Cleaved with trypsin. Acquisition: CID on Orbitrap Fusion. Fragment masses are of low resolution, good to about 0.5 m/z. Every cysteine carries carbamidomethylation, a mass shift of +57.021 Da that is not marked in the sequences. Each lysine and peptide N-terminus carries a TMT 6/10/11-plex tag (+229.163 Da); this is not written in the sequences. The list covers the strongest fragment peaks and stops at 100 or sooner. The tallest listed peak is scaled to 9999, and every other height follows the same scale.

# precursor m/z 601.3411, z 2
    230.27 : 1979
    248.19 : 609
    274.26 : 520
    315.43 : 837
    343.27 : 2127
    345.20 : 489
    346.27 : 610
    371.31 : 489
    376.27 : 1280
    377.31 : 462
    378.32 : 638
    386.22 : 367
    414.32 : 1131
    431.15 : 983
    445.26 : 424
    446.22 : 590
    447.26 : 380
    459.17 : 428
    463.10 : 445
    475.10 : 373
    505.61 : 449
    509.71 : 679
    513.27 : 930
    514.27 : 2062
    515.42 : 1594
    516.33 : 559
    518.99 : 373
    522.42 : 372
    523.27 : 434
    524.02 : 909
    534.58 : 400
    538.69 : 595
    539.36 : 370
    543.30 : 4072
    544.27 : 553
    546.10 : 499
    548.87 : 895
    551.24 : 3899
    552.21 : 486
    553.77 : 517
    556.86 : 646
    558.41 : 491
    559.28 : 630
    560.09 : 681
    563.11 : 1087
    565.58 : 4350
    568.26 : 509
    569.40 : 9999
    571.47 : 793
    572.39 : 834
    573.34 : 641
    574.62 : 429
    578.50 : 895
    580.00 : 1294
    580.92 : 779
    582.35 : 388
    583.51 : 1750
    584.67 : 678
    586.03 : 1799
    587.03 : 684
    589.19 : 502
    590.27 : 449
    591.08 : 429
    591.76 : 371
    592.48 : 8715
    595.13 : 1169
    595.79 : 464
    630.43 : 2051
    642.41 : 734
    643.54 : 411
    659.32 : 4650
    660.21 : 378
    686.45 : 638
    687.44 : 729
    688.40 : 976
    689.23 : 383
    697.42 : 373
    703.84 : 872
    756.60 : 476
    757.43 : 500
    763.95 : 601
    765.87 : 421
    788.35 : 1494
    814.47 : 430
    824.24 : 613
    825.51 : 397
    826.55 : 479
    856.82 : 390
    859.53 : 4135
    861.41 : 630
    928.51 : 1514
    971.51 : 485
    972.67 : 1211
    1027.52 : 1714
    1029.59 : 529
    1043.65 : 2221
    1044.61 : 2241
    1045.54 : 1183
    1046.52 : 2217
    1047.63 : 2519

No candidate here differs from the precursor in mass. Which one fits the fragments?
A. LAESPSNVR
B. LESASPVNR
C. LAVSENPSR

Answer: A
How many b and y ions does each candidate match? 13 for A, 8 for B and 8 for C.

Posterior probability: 99%
Identified fragments: {"y2": 274.26, "y5": 572.39, "y6": 659.32, "y7": 788.35, "y8": 859.53, "b1": 343.27, "b2": 414.32, "b3": 543.30, "b4": 630.43, "b6": 814.47, "b7": 928.51, "b8": 1027.52, "prec-H2O^2": 592.48, "b3 13C": 544.27, "y6 13C": 660.21}